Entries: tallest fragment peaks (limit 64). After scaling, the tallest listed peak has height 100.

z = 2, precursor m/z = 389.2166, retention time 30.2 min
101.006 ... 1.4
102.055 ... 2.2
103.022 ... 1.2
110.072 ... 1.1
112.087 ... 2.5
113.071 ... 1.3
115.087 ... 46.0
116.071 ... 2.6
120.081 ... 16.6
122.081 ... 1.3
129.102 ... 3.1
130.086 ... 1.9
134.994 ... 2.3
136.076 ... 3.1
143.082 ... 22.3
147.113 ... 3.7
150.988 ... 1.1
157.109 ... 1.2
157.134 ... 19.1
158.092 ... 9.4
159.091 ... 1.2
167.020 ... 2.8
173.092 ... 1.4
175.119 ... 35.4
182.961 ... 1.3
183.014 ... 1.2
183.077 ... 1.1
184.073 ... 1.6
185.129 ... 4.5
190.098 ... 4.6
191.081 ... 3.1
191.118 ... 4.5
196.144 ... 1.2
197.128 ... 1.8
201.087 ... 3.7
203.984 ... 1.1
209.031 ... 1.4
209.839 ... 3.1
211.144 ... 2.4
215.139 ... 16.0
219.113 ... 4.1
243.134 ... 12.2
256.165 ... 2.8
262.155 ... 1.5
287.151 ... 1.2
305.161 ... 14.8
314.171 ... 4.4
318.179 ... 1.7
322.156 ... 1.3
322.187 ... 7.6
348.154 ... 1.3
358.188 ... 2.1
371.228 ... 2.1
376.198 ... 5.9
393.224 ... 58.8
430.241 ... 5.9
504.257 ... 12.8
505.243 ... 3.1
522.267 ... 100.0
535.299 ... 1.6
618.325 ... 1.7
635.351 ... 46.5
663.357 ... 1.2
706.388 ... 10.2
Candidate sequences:
  AAIEAFR - secure, 99%
Mods: none
Mass error: +0.7 ppm
Intensity explained: 87%
Backbone bonds with an ion: 6 of 6
Matched peaks: 102.055 (Imm-E) | 112.087 (Imm-R-NH3) | 115.087 (a2) | 120.081 (Imm-F) | 143.082 (b2) | 157.109 (y1-H2O) | 157.134 (int. AI-CO) | 158.092 (y1-NH3) | 173.092 (int. EA-CO) | 175.119 (y1) | 183.077 (int. EA-H2O) | 185.129 (int. AI) | 191.118 (int. AF-CO) | 201.087 (int. EA) | 215.139 (int. IE-CO) | 219.113 (int. AF) | 243.134 (int. IE) | 256.165 (b3) | 305.161 (y2-NH3) | 314.171 (int. AIE) | 318.179 (y5++) | 322.187 (y2) | 348.154 (int. EAF) | 376.198 (y3-NH3) | 393.224 (y3) | 504.257 (y4-H2O) | 505.243 (y4-NH3) | 522.267 (y4) | 618.325 (y5-NH3) | 635.351 (y5) | 706.388 (y6)

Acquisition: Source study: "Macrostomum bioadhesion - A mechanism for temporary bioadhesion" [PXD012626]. Origin (species): Macrostomum lignano. Experimental condition: strain: DV1. The enzyme used for digestion was trypsin. Fragmentation by HCD; spectra measured on Q Exactive.